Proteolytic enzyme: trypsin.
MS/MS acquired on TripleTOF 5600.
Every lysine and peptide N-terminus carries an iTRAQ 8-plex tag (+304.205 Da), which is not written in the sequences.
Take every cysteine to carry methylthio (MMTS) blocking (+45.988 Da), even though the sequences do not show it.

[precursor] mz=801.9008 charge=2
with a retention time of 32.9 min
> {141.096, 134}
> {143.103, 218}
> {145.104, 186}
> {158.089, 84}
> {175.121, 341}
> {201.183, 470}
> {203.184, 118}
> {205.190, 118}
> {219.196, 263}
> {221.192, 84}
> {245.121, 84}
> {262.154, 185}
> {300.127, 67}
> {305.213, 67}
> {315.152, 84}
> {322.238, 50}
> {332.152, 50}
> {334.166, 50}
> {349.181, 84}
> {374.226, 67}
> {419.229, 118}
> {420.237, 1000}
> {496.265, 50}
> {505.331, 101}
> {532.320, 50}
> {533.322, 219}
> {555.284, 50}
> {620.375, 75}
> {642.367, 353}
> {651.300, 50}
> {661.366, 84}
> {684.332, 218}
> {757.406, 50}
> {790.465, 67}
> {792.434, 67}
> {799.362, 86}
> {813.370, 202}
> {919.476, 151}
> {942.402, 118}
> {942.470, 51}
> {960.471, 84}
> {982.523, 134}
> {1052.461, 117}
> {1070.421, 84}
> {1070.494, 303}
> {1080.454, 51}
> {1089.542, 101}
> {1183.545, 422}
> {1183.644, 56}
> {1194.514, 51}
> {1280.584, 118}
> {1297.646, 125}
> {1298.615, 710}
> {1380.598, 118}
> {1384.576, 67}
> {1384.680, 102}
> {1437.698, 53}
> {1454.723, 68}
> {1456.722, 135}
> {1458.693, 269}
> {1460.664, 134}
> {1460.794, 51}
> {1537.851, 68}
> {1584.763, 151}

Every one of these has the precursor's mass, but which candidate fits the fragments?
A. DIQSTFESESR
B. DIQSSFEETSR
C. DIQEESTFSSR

Choose C, DIQEESTFSSR. Matches among the b and y ions: 7 for A, 8 for B and 11 for C.

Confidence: secure
Fragment annotation: 420.237: b(1) | 1183.545: y(10) | 175.121: y(1) | 1070.494: y(9) | 533.322: b(2) | 684.332: y(6) | 813.370: y(7) | 262.154: y(2) | 919.476: b(5) | 942.402: y(8) | 1052.461: y(9)-H2O | 505.331: a(2) | 1089.542: b(7)-H2O | 245.121: y(2)-NH3 | 349.181: y(3) | 305.213: whole tag | 332.152: y(3)-NH3